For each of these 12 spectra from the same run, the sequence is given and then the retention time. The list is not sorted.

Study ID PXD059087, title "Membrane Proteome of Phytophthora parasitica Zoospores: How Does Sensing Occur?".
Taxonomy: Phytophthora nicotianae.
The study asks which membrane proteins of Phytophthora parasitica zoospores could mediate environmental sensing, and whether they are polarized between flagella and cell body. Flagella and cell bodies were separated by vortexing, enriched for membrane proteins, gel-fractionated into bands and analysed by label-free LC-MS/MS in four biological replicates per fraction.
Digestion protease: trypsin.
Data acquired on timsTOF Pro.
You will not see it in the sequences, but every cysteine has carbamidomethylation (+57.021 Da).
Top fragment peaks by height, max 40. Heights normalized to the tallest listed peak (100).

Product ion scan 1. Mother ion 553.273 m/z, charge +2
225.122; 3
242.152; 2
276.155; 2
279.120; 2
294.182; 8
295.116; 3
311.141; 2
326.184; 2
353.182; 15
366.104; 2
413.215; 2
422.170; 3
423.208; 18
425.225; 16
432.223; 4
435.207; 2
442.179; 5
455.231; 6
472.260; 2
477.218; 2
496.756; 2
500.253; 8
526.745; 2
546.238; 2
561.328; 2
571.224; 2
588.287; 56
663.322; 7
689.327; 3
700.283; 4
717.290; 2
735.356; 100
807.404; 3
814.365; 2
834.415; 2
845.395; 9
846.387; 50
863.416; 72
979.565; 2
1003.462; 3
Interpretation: ELQFYMFK (99%)
Assignments: 294.182 = y2, 425.225 = y3, 588.287 = y4, 735.356 = y5, 863.416 = y6, 846.387 = y6-NH3, 225.122 = b2-H2O, 353.182 = b3-H2O, 500.253 = b4-H2O, 663.322 = b5-H2O, 242.152 = int LQ, 311.141 = int FY, 442.179 = int FYM
Elution time: 33.4 minutes

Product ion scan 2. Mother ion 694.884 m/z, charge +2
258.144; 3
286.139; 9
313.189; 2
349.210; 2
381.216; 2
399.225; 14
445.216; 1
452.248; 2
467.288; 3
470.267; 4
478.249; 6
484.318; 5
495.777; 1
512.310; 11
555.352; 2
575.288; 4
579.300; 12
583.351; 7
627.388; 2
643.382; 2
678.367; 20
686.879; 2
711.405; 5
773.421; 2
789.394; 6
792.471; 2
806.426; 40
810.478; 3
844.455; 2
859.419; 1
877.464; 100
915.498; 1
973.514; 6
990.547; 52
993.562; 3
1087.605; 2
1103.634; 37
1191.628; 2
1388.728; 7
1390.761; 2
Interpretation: DGILLAQVTETTK (99%)
Assignments: 349.210 = y3, 478.249 = y4, 579.300 = y5, 678.367 = y6, 806.426 = y7, 877.464 = y8, 990.547 = y9, 495.777 = y9^2, 1103.634 = y10, 286.139 = b3, 399.225 = b4, 512.310 = b5, 583.351 = b6, 711.405 = b7, 810.478 = b8, 789.394 = y7-NH3, 973.514 = y9-NH3, 381.216 = b4-H2O, 792.471 = b8-H2O, 258.144 = a3, 555.352 = a6, 313.189 = int LAQ
Elution time: 31.1 minutes

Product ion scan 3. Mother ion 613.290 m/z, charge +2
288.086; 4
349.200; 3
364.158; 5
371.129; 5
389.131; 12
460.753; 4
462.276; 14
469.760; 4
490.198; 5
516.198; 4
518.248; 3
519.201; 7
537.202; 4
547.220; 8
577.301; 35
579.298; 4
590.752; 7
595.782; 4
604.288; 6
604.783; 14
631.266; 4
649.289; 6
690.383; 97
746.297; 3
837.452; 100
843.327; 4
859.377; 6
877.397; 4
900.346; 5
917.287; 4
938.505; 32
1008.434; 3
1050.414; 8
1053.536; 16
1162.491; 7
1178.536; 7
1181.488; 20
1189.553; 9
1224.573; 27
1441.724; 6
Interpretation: GDDTFLDIMAK (99%)
Assignments: 462.276 = y4, 577.301 = y5, 690.383 = y6, 837.452 = y7, 938.505 = y8, 469.760 = y8^2, 1053.536 = y9, 288.086 = b3, 389.131 = b4, 649.289 = b6, 877.397 = b8, 1008.434 = b9, 460.753 = y8-H2O^2, 631.266 = b6-H2O, 746.297 = b7-H2O, 859.377 = b8-H2O, 604.288 = precursor-H2O^2, 604.783 = precursor-NH3^2
Elution time: 34.2 minutes

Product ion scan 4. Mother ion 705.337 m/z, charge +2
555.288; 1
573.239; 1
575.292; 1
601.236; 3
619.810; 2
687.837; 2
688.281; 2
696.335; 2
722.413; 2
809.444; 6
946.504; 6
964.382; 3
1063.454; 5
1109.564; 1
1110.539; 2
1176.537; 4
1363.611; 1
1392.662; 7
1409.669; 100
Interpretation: GNEYHSFEVISK (99%)
Assignments: 722.413 = y6, 809.444 = y7, 946.504 = y8, 1109.564 = y9, 555.288 = y9^2, 619.810 = y10^2, 601.236 = b5, 964.382 = b8, 1063.454 = b9, 1176.537 = b10, 696.335 = precursor-H2O^2, 1409.669 = precursor
Elution time: 16.9 minutes

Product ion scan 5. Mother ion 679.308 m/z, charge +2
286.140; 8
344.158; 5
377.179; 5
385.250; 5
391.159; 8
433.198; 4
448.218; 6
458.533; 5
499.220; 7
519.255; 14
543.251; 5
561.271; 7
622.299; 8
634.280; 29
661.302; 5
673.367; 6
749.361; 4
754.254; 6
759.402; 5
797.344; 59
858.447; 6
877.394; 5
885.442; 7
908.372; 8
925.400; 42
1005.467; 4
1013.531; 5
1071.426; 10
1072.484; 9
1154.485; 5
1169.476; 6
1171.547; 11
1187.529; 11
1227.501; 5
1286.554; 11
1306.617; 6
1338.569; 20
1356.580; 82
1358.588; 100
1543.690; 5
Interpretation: AVDFQYDAASDR (99%)
Assignments: 377.179 = y3, 448.218 = y4, 519.255 = y5, 634.280 = y6, 797.344 = y7, 925.400 = y8, 1072.484 = y9, 1286.554 = y11, 286.140 = b3, 561.271 = b5, 908.372 = y8-NH3, 1169.476 = y10-H2O, 543.251 = b5-H2O, 391.159 = int DFQ
Elution time: 19.2 minutes

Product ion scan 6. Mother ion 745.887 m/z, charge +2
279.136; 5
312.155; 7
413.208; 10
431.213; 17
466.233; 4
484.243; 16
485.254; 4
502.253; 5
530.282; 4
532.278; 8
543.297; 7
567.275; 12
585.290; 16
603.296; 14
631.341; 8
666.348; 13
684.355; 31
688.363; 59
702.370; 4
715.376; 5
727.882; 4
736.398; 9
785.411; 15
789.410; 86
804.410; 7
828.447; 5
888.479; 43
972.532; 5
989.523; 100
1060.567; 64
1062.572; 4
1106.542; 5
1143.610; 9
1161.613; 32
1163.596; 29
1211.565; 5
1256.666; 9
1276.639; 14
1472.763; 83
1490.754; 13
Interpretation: DTLTATVTGVEDIR (99%)
Assignments: 532.278 = y4, 631.341 = y5, 688.363 = y6, 789.410 = y7, 888.479 = y8, 989.523 = y9, 1060.567 = y10, 1161.613 = y11, 431.213 = b4, 502.253 = b5, 603.296 = b6, 702.370 = b7, 1143.610 = y11-H2O, 1256.666 = y12-H2O, 312.155 = b3-H2O, 413.208 = b4-H2O, 484.243 = b5-H2O, 585.290 = b6-H2O, 684.355 = b7-H2O, 785.411 = b8-H2O
Elution time: 31.6 minutes

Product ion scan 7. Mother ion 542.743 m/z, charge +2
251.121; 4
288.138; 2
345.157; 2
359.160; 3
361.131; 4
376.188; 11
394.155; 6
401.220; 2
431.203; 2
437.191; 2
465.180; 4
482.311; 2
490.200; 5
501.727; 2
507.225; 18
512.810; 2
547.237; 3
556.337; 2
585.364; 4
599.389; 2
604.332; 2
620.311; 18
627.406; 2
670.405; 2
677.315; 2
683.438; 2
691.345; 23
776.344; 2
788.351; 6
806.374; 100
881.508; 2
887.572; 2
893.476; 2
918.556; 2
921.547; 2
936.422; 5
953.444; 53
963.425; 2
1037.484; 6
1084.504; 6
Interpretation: MFDAIMNDK (99%)
Assignments: 376.188 = y3, 507.225 = y4, 620.311 = y5, 691.345 = y6, 806.374 = y7, 953.444 = y8, 465.180 = b4, 359.160 = y3-NH3, 490.200 = y4-NH3, 788.351 = y7-H2O, 936.422 = y8-NH3, 251.121 = a2
Elution time: 26.1 minutes

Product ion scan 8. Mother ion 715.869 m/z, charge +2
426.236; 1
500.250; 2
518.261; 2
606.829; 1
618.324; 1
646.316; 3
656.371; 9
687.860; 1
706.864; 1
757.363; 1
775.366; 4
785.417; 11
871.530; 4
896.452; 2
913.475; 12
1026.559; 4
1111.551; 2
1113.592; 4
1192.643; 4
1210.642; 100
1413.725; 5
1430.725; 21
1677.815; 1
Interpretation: GYPSLQEPAEIAR (99%)
Assignments: 656.371 = y6, 785.417 = y7, 913.475 = y8, 1026.559 = y9, 1113.592 = y10, 1210.642 = y11, 518.261 = b5, 646.316 = b6, 775.366 = b7, 896.452 = y8-NH3, 1192.643 = y11-H2O, 500.250 = b5-H2O, 618.324 = a6, 706.864 = precursor-H2O^2, 1430.725 = precursor, 426.236 = int PSLQ
Elution time: 25.4 minutes

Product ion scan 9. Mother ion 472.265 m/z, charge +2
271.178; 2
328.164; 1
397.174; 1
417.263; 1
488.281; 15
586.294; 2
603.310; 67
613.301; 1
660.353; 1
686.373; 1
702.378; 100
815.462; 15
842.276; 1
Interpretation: GAIVDAEIR (99%)
Assignments: 488.281 = y4, 603.310 = y5, 702.378 = y6, 815.462 = y7, 271.178 = y2-NH3, 586.294 = y5-NH3
Elution time: 17.6 minutes

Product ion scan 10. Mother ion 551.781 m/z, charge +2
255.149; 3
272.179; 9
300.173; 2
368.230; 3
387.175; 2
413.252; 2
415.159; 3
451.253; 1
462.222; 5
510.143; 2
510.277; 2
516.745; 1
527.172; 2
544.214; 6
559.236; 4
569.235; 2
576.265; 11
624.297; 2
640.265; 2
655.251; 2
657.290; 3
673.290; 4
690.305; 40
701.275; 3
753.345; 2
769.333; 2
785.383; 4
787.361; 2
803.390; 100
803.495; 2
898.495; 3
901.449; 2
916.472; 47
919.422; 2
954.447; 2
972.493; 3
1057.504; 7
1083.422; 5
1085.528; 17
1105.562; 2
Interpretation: WLLNNGEEK (99%)
Assignments: 462.222 = y4, 576.265 = y5, 690.305 = y6, 803.390 = y7, 916.472 = y8, 300.173 = b2, 413.252 = b3, 559.236 = y5-NH3, 673.290 = y6-NH3, 785.383 = y7-H2O, 510.277 = b4-NH3, 272.179 = a2, 415.159 = int NNGE
Elution time: 20.7 minutes

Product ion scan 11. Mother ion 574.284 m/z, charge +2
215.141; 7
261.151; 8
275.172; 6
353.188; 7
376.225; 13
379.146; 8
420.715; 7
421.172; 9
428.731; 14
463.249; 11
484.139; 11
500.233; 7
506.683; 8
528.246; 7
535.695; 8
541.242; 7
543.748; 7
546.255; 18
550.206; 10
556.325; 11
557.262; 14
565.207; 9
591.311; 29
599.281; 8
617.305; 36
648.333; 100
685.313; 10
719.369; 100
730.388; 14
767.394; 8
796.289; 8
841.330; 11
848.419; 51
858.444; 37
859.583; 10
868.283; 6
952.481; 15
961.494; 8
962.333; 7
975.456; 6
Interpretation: ADLEAGGASTAGK (99%)
Assignments: 275.172 = y3, 376.225 = y4, 463.249 = y5, 591.311 = y7, 648.333 = y8, 719.369 = y9, 848.419 = y10, 961.494 = y11, 500.233 = b5, 557.262 = b6, 685.313 = b8
Elution time: 8.9 minutes

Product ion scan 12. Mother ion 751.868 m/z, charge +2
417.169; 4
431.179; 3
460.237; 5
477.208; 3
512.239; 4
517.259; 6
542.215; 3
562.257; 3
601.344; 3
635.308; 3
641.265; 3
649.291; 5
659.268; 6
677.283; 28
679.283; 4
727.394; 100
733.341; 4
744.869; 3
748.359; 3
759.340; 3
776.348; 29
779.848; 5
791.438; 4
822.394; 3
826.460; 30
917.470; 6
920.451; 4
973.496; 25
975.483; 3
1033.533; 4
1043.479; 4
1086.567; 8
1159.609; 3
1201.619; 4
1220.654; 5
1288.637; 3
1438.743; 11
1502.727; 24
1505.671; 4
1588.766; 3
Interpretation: SDVDLM[Oxidation]VPLGPMGR (99%)
Assignments: 460.237 = y4, 517.259 = y5, 727.394 = y7, 826.460 = y8, 973.496 = y9, 1086.567 = y10, 1201.619 = y11, 417.169 = b4, 677.283 = b6, 776.348 = b7, 512.239 = b5-H2O, 659.268 = b6-H2O, 649.291 = a6, 748.359 = a7
Elution time: 32.7 minutes